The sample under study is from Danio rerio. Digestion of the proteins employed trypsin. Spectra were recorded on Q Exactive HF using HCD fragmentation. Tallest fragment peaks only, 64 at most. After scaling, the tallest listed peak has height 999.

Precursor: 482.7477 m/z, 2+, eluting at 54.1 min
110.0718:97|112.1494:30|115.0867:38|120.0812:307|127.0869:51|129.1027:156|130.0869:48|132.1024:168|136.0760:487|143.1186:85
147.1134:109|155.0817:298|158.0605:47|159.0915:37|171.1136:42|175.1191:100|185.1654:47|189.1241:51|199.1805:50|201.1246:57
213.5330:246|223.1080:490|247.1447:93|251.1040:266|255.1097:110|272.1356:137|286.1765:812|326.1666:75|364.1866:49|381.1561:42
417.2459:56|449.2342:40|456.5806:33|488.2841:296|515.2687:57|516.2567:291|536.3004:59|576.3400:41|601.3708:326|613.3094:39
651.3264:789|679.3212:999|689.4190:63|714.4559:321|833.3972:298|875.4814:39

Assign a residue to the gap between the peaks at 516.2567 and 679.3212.
The peaks are 163.0645 apart, matching tyrosine (Y) with residue mass 163.0633.

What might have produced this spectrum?
DRPFYPGL
How sure: near certain, 99%

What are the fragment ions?
132.1024 is y1 | 189.1241 is y2 | 286.1765 is y3 | 272.1356 is b2 | 516.2567 is b4 | 679.3212 is b5 | 833.3972 is b7 | 171.1136 is y2-H2O | 255.1097 is b2-NH3 | 651.3264 is a5 | 127.0869 is int PG-CO | 155.0817 is int PG | 120.0812 is imm F | 136.0760 is imm Y

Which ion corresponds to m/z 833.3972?
Peak m/z 833.3972 -> b7: the first 7 residues (DRPFYPG), charge 1+.